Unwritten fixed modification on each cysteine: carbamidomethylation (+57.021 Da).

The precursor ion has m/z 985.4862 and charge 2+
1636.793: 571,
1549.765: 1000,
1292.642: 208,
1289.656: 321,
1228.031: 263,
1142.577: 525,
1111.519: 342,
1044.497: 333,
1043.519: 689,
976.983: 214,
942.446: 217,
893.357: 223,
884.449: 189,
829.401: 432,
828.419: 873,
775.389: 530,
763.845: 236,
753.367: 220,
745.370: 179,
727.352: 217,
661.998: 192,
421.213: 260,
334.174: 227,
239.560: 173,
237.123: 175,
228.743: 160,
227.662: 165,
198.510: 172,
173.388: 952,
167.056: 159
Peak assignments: y7 (828.419); y8 +N (942.446); y9 +T (1043.519); y10 +V (1142.577); y11 +F (1289.656); y13 +PY (1549.765); y13²⁺ (775.389); y14 +S (1636.793); b3 +GYL (334.174); b4 +S (421.213); parent-NH3²⁺ (976.983)
Peptide call: GYLSPYFVTNPDRQEAI
Estimated probability: 90%
Close rivals: none found
Calculated mass: 1968.9581 Da
Intensity explained: 52%
Backbone bonds with an ion: 7 of 16
Source protein: Chaperonin GroEL (groEL2, A0A0D8FX83)
Position in protein: 196-212
Precursor neutral mass: 1968.958 Da
Termini: one end was not made by the enzyme

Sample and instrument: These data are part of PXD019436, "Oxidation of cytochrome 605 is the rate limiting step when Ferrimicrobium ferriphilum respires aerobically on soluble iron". Sample species: Ferrimicrobium acidiphilum DSM 19497. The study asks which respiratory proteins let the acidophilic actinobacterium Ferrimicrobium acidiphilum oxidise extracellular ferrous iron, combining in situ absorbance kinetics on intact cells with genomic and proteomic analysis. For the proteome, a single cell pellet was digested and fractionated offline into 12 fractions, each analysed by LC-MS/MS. The sample: run type: fraction series; strain: DSM 19497; material: cells; fraction: basic reverse phase fraction 11. The peptides result from digestion with trypsin. Tandem mass spectra were obtained on Orbitrap Fusion by means of HCD fragmentation.